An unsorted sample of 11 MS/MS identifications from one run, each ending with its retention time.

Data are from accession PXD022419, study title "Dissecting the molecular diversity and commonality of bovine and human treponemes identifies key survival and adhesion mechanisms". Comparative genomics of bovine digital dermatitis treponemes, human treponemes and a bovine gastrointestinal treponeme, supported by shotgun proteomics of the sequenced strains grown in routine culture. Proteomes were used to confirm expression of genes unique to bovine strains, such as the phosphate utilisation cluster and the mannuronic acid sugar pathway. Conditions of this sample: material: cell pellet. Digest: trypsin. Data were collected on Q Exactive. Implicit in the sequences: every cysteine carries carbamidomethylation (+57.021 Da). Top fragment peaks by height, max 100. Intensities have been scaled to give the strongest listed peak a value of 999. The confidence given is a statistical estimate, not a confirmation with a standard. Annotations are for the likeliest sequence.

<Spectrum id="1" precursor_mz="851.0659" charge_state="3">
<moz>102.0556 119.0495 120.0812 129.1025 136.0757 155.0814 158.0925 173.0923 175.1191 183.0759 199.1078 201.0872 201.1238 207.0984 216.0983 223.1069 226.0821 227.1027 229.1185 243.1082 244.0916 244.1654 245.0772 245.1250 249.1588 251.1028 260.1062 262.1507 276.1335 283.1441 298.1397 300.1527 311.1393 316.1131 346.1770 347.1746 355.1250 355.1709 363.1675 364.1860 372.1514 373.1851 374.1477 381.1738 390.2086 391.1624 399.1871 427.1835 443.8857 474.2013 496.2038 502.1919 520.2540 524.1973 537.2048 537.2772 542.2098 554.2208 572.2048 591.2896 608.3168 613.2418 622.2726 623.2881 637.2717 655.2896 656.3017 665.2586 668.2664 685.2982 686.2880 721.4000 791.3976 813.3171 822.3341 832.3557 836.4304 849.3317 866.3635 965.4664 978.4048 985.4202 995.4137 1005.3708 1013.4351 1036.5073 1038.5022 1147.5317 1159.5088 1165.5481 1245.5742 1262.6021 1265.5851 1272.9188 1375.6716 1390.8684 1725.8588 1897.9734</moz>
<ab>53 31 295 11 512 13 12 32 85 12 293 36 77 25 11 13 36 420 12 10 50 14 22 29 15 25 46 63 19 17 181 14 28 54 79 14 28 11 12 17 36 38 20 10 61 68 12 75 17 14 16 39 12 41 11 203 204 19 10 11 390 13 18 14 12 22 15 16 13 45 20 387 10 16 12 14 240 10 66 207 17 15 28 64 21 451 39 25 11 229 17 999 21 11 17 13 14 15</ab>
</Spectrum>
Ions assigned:
m/z 175.1191: y(1)
m/z 262.1507: y(2)
m/z 390.2086: y(3)
m/z 537.2772: y(4)
m/z 608.3168: y(5)
m/z 721.4000: y(6)
m/z 836.4304: y(7)
m/z 965.4664: y(8)
m/z 1036.5073: y(9)
m/z 1165.5481: y(10)
m/z 1262.6021: y(11)
m/z 1375.6716: y(12)
m/z 251.1028: b(2)
m/z 364.1860: b(3)
m/z 623.2881: b(5)
m/z 866.3635: b(7)
m/z 1013.4351: b(8)
m/z 158.0925: y(1)-NH3
m/z 245.1250: y(2)-NH3
m/z 373.1851: y(3)-NH3
m/z 520.2540: y(4)-NH3
m/z 591.2896: y(5)-NH3
m/z 1147.5317: y(10)-H2O
m/z 1245.5742: y(11)-NH3
m/z 346.1770: b(3)-H2O
m/z 223.1069: a(2)
m/z 173.0923: internal EA-CO
m/z 183.0759: internal EA-H2O
m/z 199.1078: internal PE-CO
m/z 201.0872: internal EA
m/z 201.1238: internal SI
m/z 216.0983: internal QS
m/z 226.0821: internal NE-H2O
m/z 227.1027: internal PE
m/z 229.1185: internal DI
m/z 243.1082: internal QN
m/z 244.0916: internal NE
m/z 245.0772: internal ED
m/z 260.1062: internal MQ
m/z 276.1335: internal FQ
m/z 283.1441: internal FY-CO
m/z 298.1397: internal PEA
m/z 300.1527: internal DIA
m/z 311.1393: internal FY
m/z 316.1131: internal AED
m/z 363.1675: internal FQS
m/z 372.1514: internal QNE
m/z 374.1477: internal MQN
m/z 391.1624: internal NEF
m/z 427.1835: internal PEAE
m/z 542.2098: internal PEAED
m/z 554.2208: internal NEFY
m/z 655.2896: internal PEAEDI
m/z 102.0556: immonium E
m/z 120.0812: immonium F
m/z 136.0757: immonium Y
Proposed peptides: {"YSIMQNEFYIPEAEDIAFQSR": 0.99}
RT: 74.8 min

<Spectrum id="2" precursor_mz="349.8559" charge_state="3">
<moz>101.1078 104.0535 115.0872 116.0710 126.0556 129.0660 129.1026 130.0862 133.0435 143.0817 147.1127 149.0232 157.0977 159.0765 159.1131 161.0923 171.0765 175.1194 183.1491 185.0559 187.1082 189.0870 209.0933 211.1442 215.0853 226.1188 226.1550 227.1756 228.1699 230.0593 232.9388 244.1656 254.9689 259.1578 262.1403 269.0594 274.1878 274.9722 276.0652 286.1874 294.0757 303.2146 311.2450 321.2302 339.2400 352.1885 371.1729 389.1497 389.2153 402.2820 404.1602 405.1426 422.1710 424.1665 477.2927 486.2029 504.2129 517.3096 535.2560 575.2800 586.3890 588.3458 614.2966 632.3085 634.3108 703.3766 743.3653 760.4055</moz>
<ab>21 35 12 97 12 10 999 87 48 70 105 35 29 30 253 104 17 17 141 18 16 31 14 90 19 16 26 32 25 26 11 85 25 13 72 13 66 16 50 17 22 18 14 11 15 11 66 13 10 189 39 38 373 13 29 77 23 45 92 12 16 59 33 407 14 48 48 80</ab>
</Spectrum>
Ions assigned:
m/z 147.1127: y(1)
m/z 262.1403: y(2)
m/z 422.1710: y(3)
m/z 535.2560: y(4)
m/z 632.3085: y(5)
m/z 760.4055: y(6)
m/z 189.0870: b(2)
m/z 129.1026: y(1)-H2O
m/z 130.0862: y(1)-NH3
m/z 404.1602: y(3)-H2O
m/z 405.1426: y(3)-NH3
m/z 614.2966: y(5)-H2O
m/z 171.0765: b(2)-H2O
m/z 161.0923: a(2)
m/z 339.2400: internal KPI
m/z 371.1729: internal PIC
m/z 389.1497: internal ICD
m/z 486.2029: internal PICD
m/z 101.1078: immonium K
m/z 133.0435: immonium C(cam)
Proposed peptides: {"TSVKPICDK": 0.99}
Likely also present: NTMDADVRK (3+), giving y(2) 303.2146, y(3) 402.2820, y(4) 517.3096, y(5) 588.3458, y(6) 703.3766
RT: 17.8 min

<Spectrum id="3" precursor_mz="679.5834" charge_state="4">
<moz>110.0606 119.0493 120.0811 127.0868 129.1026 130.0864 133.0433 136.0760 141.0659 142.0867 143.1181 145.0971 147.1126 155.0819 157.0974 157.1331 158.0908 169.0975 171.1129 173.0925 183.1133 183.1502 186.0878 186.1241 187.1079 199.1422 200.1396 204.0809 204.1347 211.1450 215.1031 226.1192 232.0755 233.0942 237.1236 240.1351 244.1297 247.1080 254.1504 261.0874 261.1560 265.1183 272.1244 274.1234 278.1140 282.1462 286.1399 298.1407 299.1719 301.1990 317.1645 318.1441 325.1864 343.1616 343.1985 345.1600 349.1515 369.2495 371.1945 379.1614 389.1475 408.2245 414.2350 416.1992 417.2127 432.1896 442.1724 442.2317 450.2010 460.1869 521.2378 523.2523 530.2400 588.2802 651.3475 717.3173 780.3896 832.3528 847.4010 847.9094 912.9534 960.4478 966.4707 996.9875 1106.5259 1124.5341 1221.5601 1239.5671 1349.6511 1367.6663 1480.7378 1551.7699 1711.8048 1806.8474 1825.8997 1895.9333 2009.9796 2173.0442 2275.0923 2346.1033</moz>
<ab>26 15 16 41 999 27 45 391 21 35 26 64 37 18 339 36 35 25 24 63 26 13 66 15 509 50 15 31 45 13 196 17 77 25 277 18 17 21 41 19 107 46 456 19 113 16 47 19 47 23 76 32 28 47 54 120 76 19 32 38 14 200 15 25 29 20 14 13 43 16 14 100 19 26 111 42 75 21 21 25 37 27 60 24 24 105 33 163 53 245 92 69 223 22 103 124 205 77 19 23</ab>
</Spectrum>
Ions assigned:
m/z 147.1126: y(1)
m/z 204.1347: y(2)
m/z 261.1560: y(3)
m/z 408.2245: y(4)
m/z 523.2523: y(5)
m/z 651.3475: y(6)
m/z 780.3896: y(7)
m/z 966.4707: y(8)
m/z 1124.5341: y(10)
m/z 1239.5671: y(11)
m/z 1367.6663: y(12)
m/z 1480.7378: y(13)
m/z 1551.7699: y(14)
m/z 1711.8048: y(15)
m/z 912.9534: y(16)++
m/z 1895.9333: y(17)
m/z 2009.9796: y(18)
m/z 2173.0442: y(19)
m/z 157.0974: b(2)
m/z 272.1244: b(3)
m/z 371.1945: b(4)
m/z 442.2317: b(5)
m/z 130.0864: y(1)-NH3
m/z 186.1241: y(2)-H2O
m/z 187.1079: y(2)-NH3
m/z 1106.5259: y(10)-H2O
m/z 1221.5601: y(11)-H2O
m/z 1349.6511: y(12)-H2O
m/z 847.4010: y(15)-H2O++
m/z 996.9875: y(18)-NH3++
m/z 129.1026: a(2)
m/z 244.1297: a(3)
m/z 343.1985: a(4)
m/z 414.2350: a(5)
m/z 143.1181: internal VA-CO
m/z 145.0971: internal AT-CO
m/z 155.0819: internal AT-H2O
m/z 158.0908: internal NA-CO
m/z 171.1129: internal VA
m/z 173.0925: internal AT
m/z 186.0878: internal NA
m/z 204.0809: internal CA-CO
m/z 215.1031: internal VD
m/z 232.0755: internal CA
m/z 237.1236: internal TY-CO
m/z 247.1080: internal TY-H2O
m/z 265.1183: internal TY
m/z 274.1234: internal LC
m/z 278.1140: internal YN
m/z 286.1399: internal DVA
m/z 299.1719: internal NAL
m/z 345.1600: internal ALC
m/z 349.1515: internal YNA
m/z 379.1614: internal TYN
m/z 416.1992: internal ALCA
m/z 450.2010: internal ATYN
m/z 460.1869: internal DGTW
m/z 120.0811: immonium F
m/z 133.0433: immonium C(cam)
m/z 136.0760: immonium Y
m/z 847.9094: y(15)-H2O++ isotope
Proposed peptides: {"GVDVATYNALCAIKDGTWEKDFGGK": 0.99}
RT: 64.7 min

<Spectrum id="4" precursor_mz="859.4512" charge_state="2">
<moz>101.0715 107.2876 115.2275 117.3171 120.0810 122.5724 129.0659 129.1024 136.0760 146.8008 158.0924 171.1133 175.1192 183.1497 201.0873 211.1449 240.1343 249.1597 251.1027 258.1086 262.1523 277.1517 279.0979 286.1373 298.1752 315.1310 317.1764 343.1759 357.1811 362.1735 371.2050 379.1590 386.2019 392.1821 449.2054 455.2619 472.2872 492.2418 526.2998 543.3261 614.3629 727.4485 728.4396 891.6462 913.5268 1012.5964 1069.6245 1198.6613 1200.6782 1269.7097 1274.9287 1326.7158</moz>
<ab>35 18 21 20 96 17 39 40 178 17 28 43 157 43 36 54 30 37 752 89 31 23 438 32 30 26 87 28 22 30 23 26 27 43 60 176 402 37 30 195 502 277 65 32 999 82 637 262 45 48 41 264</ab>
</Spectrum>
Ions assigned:
m/z 175.1192: y(1)
m/z 262.1523: y(2)
m/z 472.2872: y(4)
m/z 543.3261: y(5)
m/z 614.3629: y(6)
m/z 727.4485: y(7)
m/z 913.5268: y(8)
m/z 1012.5964: y(9)
m/z 1069.6245: y(10)
m/z 1198.6613: y(11)
m/z 1326.7158: y(13)
m/z 279.0979: b(2)
m/z 392.1821: b(3)
m/z 449.2054: b(4)
m/z 158.0924: y(1)-NH3
m/z 455.2619: y(4)-NH3
m/z 526.2998: y(5)-NH3
m/z 251.1027: a(2)
m/z 101.0715: internal GA-CO
m/z 129.0659: internal GA
m/z 171.1133: internal LG
m/z 183.1497: internal PL-CO
m/z 201.0873: internal AE
m/z 211.1449: internal PL
m/z 240.1343: internal AAP
m/z 258.1086: internal GAE
m/z 298.1752: internal PLS
m/z 315.1310: internal GAEG
m/z 343.1759: internal GVW
m/z 136.0760: immonium Y
Proposed peptides: {"DYLGAEGVWIAAPLSR": 0.99}
RT: 72.0 min

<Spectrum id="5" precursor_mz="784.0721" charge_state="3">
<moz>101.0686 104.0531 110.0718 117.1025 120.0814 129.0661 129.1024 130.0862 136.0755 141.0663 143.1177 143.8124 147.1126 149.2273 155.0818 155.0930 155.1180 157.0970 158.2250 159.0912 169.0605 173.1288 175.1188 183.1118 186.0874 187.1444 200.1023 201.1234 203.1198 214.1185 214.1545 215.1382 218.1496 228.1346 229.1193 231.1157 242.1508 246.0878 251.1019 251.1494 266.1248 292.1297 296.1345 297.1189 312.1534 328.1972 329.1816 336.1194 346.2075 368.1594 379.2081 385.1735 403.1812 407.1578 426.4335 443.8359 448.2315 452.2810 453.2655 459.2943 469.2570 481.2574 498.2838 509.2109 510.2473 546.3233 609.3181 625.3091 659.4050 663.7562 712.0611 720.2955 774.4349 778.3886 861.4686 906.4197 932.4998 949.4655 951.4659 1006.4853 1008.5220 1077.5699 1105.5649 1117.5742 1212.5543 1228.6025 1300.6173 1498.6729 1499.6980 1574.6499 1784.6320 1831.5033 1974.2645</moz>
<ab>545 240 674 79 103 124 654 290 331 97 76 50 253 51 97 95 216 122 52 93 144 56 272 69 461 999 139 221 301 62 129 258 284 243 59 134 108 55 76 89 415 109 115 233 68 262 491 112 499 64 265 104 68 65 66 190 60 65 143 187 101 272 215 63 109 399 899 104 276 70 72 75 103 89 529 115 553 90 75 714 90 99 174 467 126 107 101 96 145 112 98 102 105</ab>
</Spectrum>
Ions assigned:
m/z 147.1126: y(1)
m/z 218.1496: y(2)
m/z 346.2075: y(3)
m/z 459.2943: y(4)
m/z 546.3233: y(5)
m/z 659.4050: y(6)
m/z 774.4349: y(7)
m/z 861.4686: y(8)
m/z 932.4998: y(9)
m/z 1117.5742: y(11)
m/z 231.1157: b(2)
m/z 481.2574: b(4)
m/z 609.3181: b(5)
m/z 949.4655: b(8)
m/z 1006.4853: b(9)
m/z 1105.5649: b(10)
m/z 129.1024: y(1)-H2O
m/z 130.0862: y(1)-NH3
m/z 201.1234: y(2)-NH3
m/z 328.1972: y(3)-H2O
m/z 329.1816: y(3)-NH3
m/z 379.2081: y(7)-NH3++
m/z 1228.6025: y(12)-NH3
m/z 203.1198: a(2)
m/z 453.2655: a(4)
m/z 1077.5699: a(10)
m/z 778.3886: precursor-NH3+++
m/z 157.0970: internal GV
m/z 186.0874: internal QG
m/z 200.1023: internal QA
m/z 214.1185: internal GGV
m/z 214.1545: internal IQ-CO
m/z 228.1346: internal VQ
m/z 229.1193: internal DI
m/z 242.1508: internal IQ
m/z 251.1494: internal IH
m/z 266.1248: internal HQ
m/z 403.1812: internal SDIS
m/z 510.2473: internal MIHQ
m/z 625.3091: internal PWGGVQ
m/z 104.0531: immonium M
m/z 110.0718: immonium H
m/z 159.0912: immonium W
Proposed peptides: {"VMIHQPWGGVQGQASDISIQAK": 0.99}
RT: 50.5 min

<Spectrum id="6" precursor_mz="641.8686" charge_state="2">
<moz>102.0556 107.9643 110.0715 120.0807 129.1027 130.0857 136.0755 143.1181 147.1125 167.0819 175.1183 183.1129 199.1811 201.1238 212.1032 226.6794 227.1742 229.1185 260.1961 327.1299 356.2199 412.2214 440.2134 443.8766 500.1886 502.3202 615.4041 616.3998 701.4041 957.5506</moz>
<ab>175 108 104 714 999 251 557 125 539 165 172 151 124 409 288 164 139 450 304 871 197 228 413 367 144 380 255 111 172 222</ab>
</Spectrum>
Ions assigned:
m/z 147.1125: y(1)
m/z 260.1961: y(2)
m/z 502.3202: y(4)
m/z 615.4041: y(5)
m/z 957.5506: y(8)
m/z 229.1185: b(2)
m/z 440.2134: b(4)
m/z 129.1027: y(1)-H2O
m/z 130.0857: y(1)-NH3
m/z 201.1238: a(2)
m/z 327.1299: internal DPN
m/z 356.2199: internal ILE
m/z 102.0556: immonium E
Proposed peptides: {"IDPNDIILELK": 0.99}
RT: 68.0 min

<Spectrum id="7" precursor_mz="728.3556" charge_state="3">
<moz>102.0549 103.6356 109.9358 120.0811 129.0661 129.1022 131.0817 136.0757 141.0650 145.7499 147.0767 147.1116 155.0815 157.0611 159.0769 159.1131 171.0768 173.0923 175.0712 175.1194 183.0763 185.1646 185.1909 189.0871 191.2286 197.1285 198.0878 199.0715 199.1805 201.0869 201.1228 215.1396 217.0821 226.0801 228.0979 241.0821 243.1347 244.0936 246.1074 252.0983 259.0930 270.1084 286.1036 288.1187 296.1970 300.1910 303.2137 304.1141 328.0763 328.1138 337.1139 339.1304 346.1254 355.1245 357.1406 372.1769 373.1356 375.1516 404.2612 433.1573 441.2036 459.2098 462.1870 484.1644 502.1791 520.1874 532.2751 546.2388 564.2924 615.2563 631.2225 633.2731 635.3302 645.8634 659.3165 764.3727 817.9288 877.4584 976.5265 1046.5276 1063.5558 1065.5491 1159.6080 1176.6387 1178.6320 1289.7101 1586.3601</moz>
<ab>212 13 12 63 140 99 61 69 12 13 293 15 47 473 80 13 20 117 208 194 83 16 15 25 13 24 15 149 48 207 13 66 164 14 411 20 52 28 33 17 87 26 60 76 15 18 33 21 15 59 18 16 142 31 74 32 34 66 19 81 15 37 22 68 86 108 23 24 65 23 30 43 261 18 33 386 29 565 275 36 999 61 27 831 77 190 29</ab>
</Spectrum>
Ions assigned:
m/z 175.1194: y(1)
m/z 303.2137: y(2)
m/z 404.2612: y(3)
m/z 564.2924: y(4)
m/z 635.3302: y(5)
m/z 764.3727: y(6)
m/z 877.4584: y(7)
m/z 976.5265: y(8)
m/z 1063.5558: y(9)
m/z 532.2751: y(9)++
m/z 1176.6387: y(10)
m/z 1289.7101: y(11)
m/z 817.9288: y(14)++
m/z 175.0712: b(2)
m/z 246.1074: b(3)
m/z 375.1516: b(4)
m/z 462.1870: b(5)
m/z 1046.5276: y(9)-NH3
m/z 1159.6080: y(10)-NH3
m/z 157.0611: b(2)-H2O
m/z 228.0979: b(3)-H2O
m/z 357.1406: b(4)-H2O
m/z 147.0767: a(2)
m/z 131.0817: internal SA-CO
m/z 141.0650: internal SA-H2O
m/z 159.0769: internal SA
m/z 173.0923: internal AE-CO
m/z 183.0763: internal AE-H2O
m/z 189.0871: internal ES-CO
m/z 199.0715: internal ES-H2O
m/z 201.0869: internal AE
m/z 201.1228: internal LS
m/z 215.1396: internal EI-CO
m/z 217.0821: internal ES
m/z 241.0821: internal EE-H2O
m/z 243.1347: internal EI
m/z 259.0930: internal EE
m/z 270.1084: internal SAE-H2O
m/z 286.1036: internal ESS-H2O
m/z 288.1187: internal SAE
m/z 300.1910: internal LSV
m/z 304.1141: internal ESS
m/z 328.1138: internal SEE-H2O
m/z 346.1254: internal SEE
m/z 372.1769: internal EEI
m/z 433.1573: internal SSEE
m/z 459.2098: internal SEEI
m/z 102.0549: immonium E
Proposed peptides: {"SSAESSSEEILSVIEACTKR": 0.99}
RT: 63.7 min

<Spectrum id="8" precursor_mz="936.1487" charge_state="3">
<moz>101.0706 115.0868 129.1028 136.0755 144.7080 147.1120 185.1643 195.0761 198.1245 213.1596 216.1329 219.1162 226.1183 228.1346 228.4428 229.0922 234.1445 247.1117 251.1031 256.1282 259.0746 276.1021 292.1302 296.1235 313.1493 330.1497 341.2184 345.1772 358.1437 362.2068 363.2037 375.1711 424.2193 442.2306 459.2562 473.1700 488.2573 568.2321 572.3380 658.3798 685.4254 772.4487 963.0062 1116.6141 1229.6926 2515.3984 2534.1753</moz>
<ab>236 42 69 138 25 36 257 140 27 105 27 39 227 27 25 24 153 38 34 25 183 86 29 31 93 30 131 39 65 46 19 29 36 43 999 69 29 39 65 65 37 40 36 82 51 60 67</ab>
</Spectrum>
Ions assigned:
m/z 147.1120: y(1)
m/z 234.1445: y(2)
m/z 362.2068: y(3)
m/z 459.2562: y(4)
m/z 572.3380: y(5)
m/z 685.4254: y(6)
m/z 772.4487: y(7)
m/z 1116.6141: y(10)
m/z 1229.6926: y(11)
m/z 213.1596: b(2)
m/z 341.2184: b(3)
m/z 488.2573: b(4)
m/z 129.1028: y(1)-H2O
m/z 216.1329: y(2)-H2O
m/z 345.1772: y(3)-NH3
m/z 442.2306: y(4)-NH3
m/z 963.0062: y(18)-NH3++
m/z 185.1643: a(2)
m/z 198.1245: internal PQ-CO
m/z 219.1162: internal M[+15.9949]V-CO
m/z 226.1183: internal PQ
m/z 228.1346: internal VQ
m/z 229.0922: internal GGN
m/z 247.1117: internal M[+15.9949]V
m/z 276.1021: internal QM[+15.9949]
m/z 292.1302: internal YQ
m/z 313.1493: internal PQS
m/z 375.1711: internal VQM[+15.9949]
m/z 101.0706: immonium Q
m/z 136.0755: immonium Y
Proposed peptides: {"LVQM[+15.9949]VDYQGGNVEQIKDTSLLPQSK": 0.99}
RT: 51.2 min

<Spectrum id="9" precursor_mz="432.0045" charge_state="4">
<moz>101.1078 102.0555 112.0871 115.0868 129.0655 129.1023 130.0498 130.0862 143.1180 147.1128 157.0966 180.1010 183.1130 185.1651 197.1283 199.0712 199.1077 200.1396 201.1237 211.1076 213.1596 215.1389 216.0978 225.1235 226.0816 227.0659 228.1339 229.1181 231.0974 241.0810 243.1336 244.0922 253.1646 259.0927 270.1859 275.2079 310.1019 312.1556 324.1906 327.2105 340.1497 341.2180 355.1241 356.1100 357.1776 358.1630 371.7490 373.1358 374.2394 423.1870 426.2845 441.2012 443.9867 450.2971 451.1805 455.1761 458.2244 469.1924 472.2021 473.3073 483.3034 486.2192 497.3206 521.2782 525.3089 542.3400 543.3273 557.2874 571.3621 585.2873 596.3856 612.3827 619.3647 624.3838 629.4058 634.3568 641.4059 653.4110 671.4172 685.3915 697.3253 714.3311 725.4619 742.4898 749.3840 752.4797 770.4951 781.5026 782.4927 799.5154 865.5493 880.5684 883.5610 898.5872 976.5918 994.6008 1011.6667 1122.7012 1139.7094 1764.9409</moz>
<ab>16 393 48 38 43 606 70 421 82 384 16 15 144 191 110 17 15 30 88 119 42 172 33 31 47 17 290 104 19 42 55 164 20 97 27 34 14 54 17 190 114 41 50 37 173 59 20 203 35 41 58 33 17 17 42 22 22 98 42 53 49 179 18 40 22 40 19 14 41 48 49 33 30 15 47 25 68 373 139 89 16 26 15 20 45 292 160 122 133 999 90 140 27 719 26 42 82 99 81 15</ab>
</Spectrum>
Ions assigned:
m/z 147.1128: y(1)
m/z 275.2079: y(2)
m/z 473.3073: y(4)
m/z 629.4058: y(5)
m/z 742.4898: y(6)
m/z 371.7490: y(6)++
m/z 799.5154: y(7)
m/z 898.5872: y(8)
m/z 1011.6667: y(9)
m/z 228.1339: b(2)
m/z 357.1776: b(3)
m/z 486.2192: b(4)
m/z 585.2873: b(5)
m/z 714.3311: b(6)
m/z 129.1023: y(1)-H2O
m/z 130.0862: y(1)-NH3
m/z 612.3827: y(5)-NH3
m/z 725.4619: y(6)-NH3
m/z 781.5026: y(7)-H2O
m/z 782.4927: y(7)-NH3
m/z 880.5684: y(8)-H2O
m/z 1122.7012: y(10)-H2O
m/z 211.1076: b(2)-NH3
m/z 340.1497: b(3)-NH3
m/z 469.1924: b(4)-NH3
m/z 200.1396: a(2)
m/z 458.2244: a(4)
m/z 157.0966: internal VG
m/z 185.1651: internal IV-CO
m/z 199.1077: internal PT
m/z 201.1237: internal EV-CO
m/z 213.1596: internal IV
m/z 215.1389: internal EI-CO
m/z 216.0978: internal NE-CO
m/z 225.1235: internal EI-H2O
m/z 226.0816: internal NE-H2O
m/z 229.1181: internal EV
m/z 231.0974: internal EE-CO
m/z 241.0810: internal EE-H2O
m/z 243.1336: internal EI
m/z 244.0922: internal NE
m/z 259.0927: internal EE
m/z 355.1241: internal NEE-H2O
m/z 358.1630: internal EEV
m/z 373.1358: internal NEE
m/z 426.2845: internal VGIR
m/z 472.2021: internal NEEV
m/z 483.3034: internal RPTK
m/z 101.1078: immonium K
m/z 102.0555: immonium E
m/z 112.0871: immonium R-NH3
Proposed peptides: {"LNEEVEIVGIRPTKK": 0.99}
RT: 38.5 min

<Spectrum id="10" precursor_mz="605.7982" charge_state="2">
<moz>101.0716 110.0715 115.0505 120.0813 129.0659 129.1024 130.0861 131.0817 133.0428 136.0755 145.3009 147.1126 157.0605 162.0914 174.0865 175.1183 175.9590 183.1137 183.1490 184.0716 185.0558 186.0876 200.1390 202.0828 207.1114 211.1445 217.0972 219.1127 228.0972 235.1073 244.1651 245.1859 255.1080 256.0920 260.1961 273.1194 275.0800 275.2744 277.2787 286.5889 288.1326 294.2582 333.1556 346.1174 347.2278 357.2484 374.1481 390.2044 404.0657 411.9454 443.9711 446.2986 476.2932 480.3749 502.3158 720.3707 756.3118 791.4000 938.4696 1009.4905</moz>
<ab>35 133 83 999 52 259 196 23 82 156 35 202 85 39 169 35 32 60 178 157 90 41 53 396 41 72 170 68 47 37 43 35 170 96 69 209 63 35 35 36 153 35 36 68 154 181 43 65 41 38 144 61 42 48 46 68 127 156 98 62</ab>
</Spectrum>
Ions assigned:
m/z 147.1126: y(1)
m/z 260.1961: y(2)
m/z 347.2278: y(3)
m/z 446.2986: y(4)
m/z 720.3707: y(6)
m/z 791.4000: y(7)
m/z 938.4696: y(8)
m/z 202.0828: b(2)
m/z 273.1194: b(3)
m/z 129.1024: y(1)-H2O
m/z 130.0861: y(1)-NH3
m/z 184.0716: b(2)-H2O
m/z 185.0558: b(2)-NH3
m/z 255.1080: b(3)-H2O
m/z 256.0920: b(3)-NH3
m/z 174.0865: a(2)
m/z 186.0876: internal AN
m/z 219.1127: internal AF
m/z 275.0800: internal NC
m/z 333.1556: internal FAN
m/z 346.1174: internal ANC
m/z 374.1481: internal NCV
m/z 120.0813: immonium F
m/z 133.0428: immonium C(cam)
Proposed peptides: {"NSAFANCVSLK": 0.99}
RT: 40.0 min

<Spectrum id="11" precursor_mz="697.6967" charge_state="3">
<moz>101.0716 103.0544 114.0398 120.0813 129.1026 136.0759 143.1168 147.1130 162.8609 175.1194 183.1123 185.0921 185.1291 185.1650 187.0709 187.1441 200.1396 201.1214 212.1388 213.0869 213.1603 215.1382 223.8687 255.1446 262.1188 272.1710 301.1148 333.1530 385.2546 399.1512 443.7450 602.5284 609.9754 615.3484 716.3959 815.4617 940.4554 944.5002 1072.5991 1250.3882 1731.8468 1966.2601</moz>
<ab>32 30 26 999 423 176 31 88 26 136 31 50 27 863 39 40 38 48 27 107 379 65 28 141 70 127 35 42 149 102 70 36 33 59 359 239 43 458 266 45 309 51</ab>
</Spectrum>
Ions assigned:
m/z 175.1194: y(1)
m/z 272.1710: y(2)
m/z 385.2546: y(3)
m/z 615.3484: y(5)
m/z 716.3959: y(6)
m/z 815.4617: y(7)
m/z 944.5002: y(8)
m/z 1072.5991: y(9)
m/z 1731.8468: y(15)
m/z 213.1603: b(2)
m/z 255.1446: y(2)-NH3
m/z 185.1650: a(2)
m/z 183.1123: internal VT-H2O
m/z 185.0921: internal PD-CO
m/z 187.0709: internal DA
m/z 201.1214: internal VT
m/z 213.0869: internal PD
m/z 262.1188: internal NF
m/z 301.1148: internal ADN
m/z 399.1512: internal PDAD
m/z 120.0813: immonium F
Proposed peptides: {"VIFPDADNFKEVTTELPR": 0.99}
RT: 62.3 min